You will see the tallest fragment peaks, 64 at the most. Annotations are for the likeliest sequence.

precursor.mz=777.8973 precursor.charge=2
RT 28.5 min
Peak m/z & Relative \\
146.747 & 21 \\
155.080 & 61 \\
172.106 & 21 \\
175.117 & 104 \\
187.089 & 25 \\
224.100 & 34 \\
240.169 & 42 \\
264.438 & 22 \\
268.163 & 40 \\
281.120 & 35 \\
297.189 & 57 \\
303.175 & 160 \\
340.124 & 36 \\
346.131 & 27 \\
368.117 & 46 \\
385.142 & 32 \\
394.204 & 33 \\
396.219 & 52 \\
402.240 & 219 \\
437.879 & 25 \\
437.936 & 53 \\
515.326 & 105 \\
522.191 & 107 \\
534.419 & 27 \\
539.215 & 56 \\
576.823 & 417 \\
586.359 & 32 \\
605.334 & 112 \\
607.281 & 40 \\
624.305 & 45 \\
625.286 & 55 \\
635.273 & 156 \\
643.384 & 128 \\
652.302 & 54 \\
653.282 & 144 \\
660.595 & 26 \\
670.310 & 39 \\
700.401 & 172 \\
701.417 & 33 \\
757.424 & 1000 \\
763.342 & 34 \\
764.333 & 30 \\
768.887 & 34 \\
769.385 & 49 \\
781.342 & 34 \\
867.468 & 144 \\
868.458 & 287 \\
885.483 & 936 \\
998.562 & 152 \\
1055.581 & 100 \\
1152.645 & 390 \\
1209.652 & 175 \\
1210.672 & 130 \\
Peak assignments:
- 757.424: y8
- 885.483: y9
- 576.823: y12++
- 1152.645: y12
- 868.458: y9-NH3
- 402.240: y3
- 1209.652: y13
- 700.401: y7
- 303.175: y2
- 998.562: y10
- 653.282: b8-NH3
- 643.384: y6
- 605.334: y13++
- 515.326: y4
- 175.117: y1
- 1055.581: y11
- 155.080: internal-GP
- 539.215: b7-H2O
- 652.302: b8-H2O
- 396.219: internal-PGIQ
- 769.385: prec-NH3++
- 268.163: internal-PGI
- 670.310: b8
- 781.342: b9-NH3
- 768.887: prec-H2O++
- 385.142: b5-H2O
- 586.359: y5
- 346.131: b4
Interpretation: SGNSGPGIQGGGAIVQR
How sure: confident, 99%
Alternatives: none close
Calculated monoisotopic mass: 1553.7910 Da; Intensity explained: 80%; Backbone bonds with an ion: 13 of 16; Stretches of unproven order: S1-S4

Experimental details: The material is from Homo sapiens. The peptide ions were fragmented by HCD.